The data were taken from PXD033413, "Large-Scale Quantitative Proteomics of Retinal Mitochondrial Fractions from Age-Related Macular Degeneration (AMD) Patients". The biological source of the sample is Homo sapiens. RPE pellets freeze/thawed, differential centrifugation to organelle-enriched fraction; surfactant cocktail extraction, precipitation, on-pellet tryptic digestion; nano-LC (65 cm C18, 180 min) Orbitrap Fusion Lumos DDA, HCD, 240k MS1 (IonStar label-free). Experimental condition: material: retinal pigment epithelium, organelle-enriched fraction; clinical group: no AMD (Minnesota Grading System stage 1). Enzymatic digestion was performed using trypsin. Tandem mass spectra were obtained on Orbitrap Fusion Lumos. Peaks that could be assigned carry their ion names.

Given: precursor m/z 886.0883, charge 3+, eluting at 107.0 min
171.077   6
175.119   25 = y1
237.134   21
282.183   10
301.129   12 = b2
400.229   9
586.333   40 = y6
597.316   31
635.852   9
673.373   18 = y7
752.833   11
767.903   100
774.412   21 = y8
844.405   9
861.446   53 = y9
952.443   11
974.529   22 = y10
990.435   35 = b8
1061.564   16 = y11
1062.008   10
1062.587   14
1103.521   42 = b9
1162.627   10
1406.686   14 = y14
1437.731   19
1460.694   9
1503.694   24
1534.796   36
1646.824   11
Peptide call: YHFNGEELLFEDTSLSTSPGTGVR
Certainty: 99%
Modifications: none | Theoretical neutral mass: 2655.2453 Da | Bond coverage: 11 of 23 | Source protein: Transient receptor potential cation channel subfamily M member 1 (TRPM1, Q7Z4N2) | Location: 1275-1298 | Protein's organism: Homo sapiens | Measured neutral mass: 2655.243 Da | Order not fixed by the main ion series: Y1-H2, F3-L8, E11-T13, P19-V23